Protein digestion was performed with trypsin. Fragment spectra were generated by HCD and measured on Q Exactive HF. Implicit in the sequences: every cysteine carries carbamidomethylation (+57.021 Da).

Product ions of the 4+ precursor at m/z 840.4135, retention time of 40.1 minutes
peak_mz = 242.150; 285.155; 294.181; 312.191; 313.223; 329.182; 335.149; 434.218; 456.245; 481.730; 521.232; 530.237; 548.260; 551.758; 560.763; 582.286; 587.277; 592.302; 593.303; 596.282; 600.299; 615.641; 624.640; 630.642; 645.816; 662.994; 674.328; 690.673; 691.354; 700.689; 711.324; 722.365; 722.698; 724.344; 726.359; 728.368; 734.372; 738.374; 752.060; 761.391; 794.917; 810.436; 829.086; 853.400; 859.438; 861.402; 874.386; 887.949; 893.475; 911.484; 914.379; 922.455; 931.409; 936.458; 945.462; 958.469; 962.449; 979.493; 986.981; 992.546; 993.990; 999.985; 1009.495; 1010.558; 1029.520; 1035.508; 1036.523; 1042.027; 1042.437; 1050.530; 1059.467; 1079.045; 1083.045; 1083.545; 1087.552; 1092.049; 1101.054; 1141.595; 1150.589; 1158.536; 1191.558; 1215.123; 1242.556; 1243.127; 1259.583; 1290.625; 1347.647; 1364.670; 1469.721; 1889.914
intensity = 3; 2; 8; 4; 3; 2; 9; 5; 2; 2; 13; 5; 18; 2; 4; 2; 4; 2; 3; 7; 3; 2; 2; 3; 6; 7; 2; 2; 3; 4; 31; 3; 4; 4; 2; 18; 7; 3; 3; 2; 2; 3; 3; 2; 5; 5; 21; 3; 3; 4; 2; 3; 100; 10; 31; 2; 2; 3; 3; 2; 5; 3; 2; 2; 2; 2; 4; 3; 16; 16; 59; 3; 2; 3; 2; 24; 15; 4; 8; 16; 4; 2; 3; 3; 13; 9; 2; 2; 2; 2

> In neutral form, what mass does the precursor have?
3357.625 Da [(m/z − 1.00728) × 4].

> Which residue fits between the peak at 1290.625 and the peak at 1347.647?
gap=57.022; residue=glycine (G); residue mass=57.021

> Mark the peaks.
335.149 = y2, 434.218 = y3, 548.260 = y4, 711.324 = y5, 874.386 = y6, 931.409 = y7, 1059.467 = y8, 530.237 = y8++, 1158.536 = y9, 1259.583 = y10, 1469.721 = y12, 242.150 = b3, 456.245 = b5, 593.303 = b6, 724.344 = b7, 861.402 = b8, 962.449 = b9, 481.730 = b9++, 560.763 = b11++, 1191.558 = b12, 596.282 = b12++, 1290.625 = b13, 645.816 = b13++, 1347.647 = b14, 674.328 = b14++, 738.374 = b15++, 794.917 = b16++, 859.438 = b17++, 887.949 = b18++, 592.302 = b18+++, 1889.914 = b19, 945.462 = b19++, 630.642 = b19+++, 993.990 = b20++, 662.994 = b20+++, 1050.530 = b21++, 700.689 = b21+++, 1101.054 = b22++, 734.372 = b22+++, 1150.589 = b23++, 1243.127 = b25++, 829.086 = b25+++, 914.379 = y7-NH3, 1042.437 = y8-NH3, 1242.556 = y10-NH3, 726.359 = y12-H2O++, 551.758 = b11-H2O++, 587.277 = b12-H2O++, 936.458 = b19-H2O++, 1092.049 = b22-H2O++, 285.155 = internal-VQG, 294.181 = internal-PLT-H2O, 312.191 = internal-PLT, 329.182 = internal-TVQ

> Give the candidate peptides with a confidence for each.
1. LAGVDHMHTGTAVGKLEGDPLTVQGYYNVCR [99%]